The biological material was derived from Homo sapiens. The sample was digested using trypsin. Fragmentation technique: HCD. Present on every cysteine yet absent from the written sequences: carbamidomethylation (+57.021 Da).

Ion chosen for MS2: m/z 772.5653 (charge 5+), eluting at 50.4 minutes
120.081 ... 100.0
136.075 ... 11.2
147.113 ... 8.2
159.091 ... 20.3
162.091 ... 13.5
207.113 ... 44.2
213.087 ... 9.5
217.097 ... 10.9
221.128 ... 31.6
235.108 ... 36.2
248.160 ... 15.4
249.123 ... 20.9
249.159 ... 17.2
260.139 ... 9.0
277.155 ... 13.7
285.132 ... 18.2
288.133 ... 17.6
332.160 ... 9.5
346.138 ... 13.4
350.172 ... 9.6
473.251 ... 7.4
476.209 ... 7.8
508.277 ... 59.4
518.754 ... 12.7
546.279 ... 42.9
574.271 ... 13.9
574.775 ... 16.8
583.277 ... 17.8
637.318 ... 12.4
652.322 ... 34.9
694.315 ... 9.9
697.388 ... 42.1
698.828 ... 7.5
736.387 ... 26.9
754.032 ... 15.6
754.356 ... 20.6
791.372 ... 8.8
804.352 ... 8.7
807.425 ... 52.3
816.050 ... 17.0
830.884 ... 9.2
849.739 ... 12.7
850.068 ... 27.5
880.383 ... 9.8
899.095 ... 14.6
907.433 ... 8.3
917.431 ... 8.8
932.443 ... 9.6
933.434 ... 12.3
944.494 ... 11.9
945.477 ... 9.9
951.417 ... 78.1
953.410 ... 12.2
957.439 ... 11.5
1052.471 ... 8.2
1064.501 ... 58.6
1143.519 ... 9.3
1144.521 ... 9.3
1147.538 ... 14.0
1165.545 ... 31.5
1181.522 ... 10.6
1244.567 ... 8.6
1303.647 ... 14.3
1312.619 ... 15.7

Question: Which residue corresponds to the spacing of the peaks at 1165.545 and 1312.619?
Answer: Taking the difference yields 147.074, in agreement with phenylalanine (F), residue mass 147.068.

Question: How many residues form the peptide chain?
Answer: It has 34 residues.

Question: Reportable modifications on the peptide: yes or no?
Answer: None.

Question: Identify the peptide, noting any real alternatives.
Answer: FSESSREGAITFTWVERSQNGGEPDFHAVEPYTK
Match confidence: 99%

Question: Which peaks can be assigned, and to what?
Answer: 147.11 -> y1 | 248.16 -> y2 | 508.28 -> y4 | 637.32 -> y5 | 736.39 -> y6 | 807.43 -> y7 | 944.49 -> y8 | 546.28 -> y9++ | 1303.65 -> y11 | 652.32 -> y11++ | 830.88 -> y15++ | 754.03 -> y20+++ | 816.05 -> y21+++ | 849.74 -> y22+++ | 932.44 -> y24+++ | 235.11 -> b2 | 694.32 -> b6 | 880.38 -> b8 | 951.42 -> b9 | 476.21 -> b9++ | 1064.50 -> b10 | 1165.55 -> b11 | 583.28 -> b11++ | 1312.62 -> b12 | 217.10 -> b2-H2O | 346.14 -> b3-H2O | 1147.54 -> b11-H2O | 574.27 -> b11-H2O++ | 698.83 -> b13-NH3++ | 791.37 -> b14-H2O++ | 207.11 -> a2 | 213.09 -> internal PD | 221.13 -> internal TF-CO | 249.12 -> internal TF | 260.14 -> internal TW-CO | 285.13 -> internal FH | 288.13 -> internal TW | 332.16 -> internal TFT-H2O | 350.17 -> internal TFT | 120.08 -> imm(F) | 136.08 -> imm(Y) | 159.09 -> imm(W) | 574.78 -> b11-H2O++ 13C | 850.07 -> y22+++ 13C